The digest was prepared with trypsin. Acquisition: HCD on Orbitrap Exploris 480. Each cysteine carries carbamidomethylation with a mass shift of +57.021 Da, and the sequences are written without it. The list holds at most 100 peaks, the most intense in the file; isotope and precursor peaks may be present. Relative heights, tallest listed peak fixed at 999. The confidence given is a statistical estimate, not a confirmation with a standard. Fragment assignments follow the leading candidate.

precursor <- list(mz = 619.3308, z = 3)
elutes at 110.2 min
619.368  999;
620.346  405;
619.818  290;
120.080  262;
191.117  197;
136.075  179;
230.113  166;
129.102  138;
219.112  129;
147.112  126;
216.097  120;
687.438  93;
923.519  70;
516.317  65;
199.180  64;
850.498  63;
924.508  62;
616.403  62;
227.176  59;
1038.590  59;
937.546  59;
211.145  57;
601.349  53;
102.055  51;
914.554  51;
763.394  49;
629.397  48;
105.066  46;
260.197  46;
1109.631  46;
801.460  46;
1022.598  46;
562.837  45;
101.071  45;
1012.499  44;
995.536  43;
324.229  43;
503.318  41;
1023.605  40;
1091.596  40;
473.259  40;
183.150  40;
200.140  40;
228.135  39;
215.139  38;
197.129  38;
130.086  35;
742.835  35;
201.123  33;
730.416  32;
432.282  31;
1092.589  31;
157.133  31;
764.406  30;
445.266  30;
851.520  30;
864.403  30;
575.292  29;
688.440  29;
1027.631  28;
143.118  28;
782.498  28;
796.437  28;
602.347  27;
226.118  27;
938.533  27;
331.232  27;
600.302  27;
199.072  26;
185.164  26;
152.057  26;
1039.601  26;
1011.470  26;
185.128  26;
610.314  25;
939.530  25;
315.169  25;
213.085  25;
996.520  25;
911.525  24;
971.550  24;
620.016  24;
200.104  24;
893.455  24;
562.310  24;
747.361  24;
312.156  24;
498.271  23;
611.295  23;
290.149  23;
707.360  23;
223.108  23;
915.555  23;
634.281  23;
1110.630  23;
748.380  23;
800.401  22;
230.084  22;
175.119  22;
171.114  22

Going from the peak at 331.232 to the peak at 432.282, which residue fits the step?
The spacing comes out at 101.050. That corresponds to threonine (T), residue mass 101.048.

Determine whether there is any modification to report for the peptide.
No.

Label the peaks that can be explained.
y1 = 147.112 | y2 = 260.197 | y3 = 331.232 | y4 = 432.282 | y5 = 503.318 | y6 = 616.403 | y7 = 687.438 | y8 = 850.498 | y9 = 937.546 | y10 = 1038.590 | y11 = 1109.631 | b2 = 219.112 | b3 = 290.149 | b7 = 634.281 | b8 = 747.361 | y1-H2O = 129.102 | y1-NH3 = 130.086 | y11-H2O = 1091.596 | b9-H2O = 800.401 | a2 = 191.117 | int(AGA) = 200.104 | imm F = 120.080 | imm Y = 136.075 | y7 iso1 = 688.440 | y10 iso1 = 1039.601 | y11 iso1 = 1110.630

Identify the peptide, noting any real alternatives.
AFAGADTLATSYALATAIK (prob. 99%)

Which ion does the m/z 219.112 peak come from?
m/z 219.112 is b2: the first 2 residues (AF), charge 1+.

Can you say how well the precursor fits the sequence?
By calculation the m/z is 619.3315, which means an error of -1.2 ppm.

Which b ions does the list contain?
b2, b3, b7 and b8.

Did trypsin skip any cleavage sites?
The peptide contains none.